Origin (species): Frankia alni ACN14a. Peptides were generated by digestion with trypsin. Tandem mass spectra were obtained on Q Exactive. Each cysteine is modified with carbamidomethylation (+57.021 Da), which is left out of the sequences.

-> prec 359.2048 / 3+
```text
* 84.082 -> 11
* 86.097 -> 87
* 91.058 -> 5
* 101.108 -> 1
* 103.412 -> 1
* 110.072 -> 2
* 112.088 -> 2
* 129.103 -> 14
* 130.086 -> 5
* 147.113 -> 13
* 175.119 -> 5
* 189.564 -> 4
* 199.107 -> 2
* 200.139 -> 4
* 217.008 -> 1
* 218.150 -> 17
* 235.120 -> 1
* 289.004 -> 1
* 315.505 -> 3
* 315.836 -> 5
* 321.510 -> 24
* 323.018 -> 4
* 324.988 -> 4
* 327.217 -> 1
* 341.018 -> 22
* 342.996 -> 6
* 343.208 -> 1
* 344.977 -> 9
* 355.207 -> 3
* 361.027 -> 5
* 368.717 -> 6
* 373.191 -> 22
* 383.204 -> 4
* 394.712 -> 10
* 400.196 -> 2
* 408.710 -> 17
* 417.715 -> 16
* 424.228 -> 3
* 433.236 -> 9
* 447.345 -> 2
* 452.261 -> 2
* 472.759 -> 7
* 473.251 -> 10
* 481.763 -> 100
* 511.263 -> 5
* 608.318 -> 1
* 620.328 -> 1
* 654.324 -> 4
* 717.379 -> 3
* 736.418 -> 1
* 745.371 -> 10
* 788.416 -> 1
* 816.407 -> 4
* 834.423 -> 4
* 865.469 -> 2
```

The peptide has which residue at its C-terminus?
Lysine (K)

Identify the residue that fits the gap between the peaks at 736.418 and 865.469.
Observed difference: 129.051. Matching residue: glutamate (E). Residue mass: 129.043.

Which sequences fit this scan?
IPERQPHAK - secure

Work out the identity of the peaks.
84.082  immonium K-NH3
86.097  immonium L/I
101.108  immonium K
110.072  immonium H
112.088  immonium R-NH3
129.103  y1-H2O
130.086  y1-NH3
147.113  y1
200.139  y2-H2O
218.150  y2
235.120  PH internal
321.510  y8+++
355.207  y3
368.717  y6++
383.204  PER internal
424.228  y7-H2O++
433.236  y7++
452.261  y4
472.759  y8-H2O++
473.251  y8-NH3++
481.763  y8++
511.263  PERQ internal
608.318  PERQP internal
736.418  y6
745.371  PERQPH internal
865.469  y7